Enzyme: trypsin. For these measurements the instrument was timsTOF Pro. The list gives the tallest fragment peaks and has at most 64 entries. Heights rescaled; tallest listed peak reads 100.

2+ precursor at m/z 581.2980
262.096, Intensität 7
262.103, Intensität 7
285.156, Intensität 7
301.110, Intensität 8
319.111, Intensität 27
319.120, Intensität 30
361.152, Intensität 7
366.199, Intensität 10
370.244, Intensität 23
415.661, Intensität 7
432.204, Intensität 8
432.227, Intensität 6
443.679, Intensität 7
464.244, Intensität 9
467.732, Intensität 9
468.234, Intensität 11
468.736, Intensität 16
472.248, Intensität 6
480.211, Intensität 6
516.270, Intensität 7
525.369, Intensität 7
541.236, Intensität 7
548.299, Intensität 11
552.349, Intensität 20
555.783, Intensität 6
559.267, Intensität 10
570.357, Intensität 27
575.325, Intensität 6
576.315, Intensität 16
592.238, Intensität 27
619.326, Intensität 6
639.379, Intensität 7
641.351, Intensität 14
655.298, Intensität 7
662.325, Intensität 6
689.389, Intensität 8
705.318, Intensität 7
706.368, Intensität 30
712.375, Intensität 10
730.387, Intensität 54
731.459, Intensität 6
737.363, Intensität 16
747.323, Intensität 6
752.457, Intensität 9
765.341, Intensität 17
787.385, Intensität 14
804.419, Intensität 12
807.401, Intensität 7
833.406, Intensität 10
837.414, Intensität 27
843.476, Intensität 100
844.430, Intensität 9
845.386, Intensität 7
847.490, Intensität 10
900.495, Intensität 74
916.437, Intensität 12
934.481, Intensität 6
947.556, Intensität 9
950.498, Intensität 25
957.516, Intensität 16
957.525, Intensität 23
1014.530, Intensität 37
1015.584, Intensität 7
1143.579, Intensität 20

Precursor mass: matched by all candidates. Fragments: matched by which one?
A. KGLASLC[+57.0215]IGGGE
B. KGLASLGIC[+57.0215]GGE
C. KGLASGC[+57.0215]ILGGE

Selected: A, KGLASLC[+57.0215]IGGGE.

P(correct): 99%
Fragment assignments: 262.103 is y3; 285.156 is int. IGGG; 301.110 is y4-18; 319.120 is y4; 361.152 is int. SLC[+57.0215]; 370.244 is b4; 432.204 is y5; 552.349 is b6-18; 570.357 is b6; 592.238 is y6; 705.318 is y7; 712.375 is b7-18; 730.387 is b7; 843.476 is b8; 845.386 is y9-18; 900.495 is b9; 957.516 is b10; 1014.530 is b11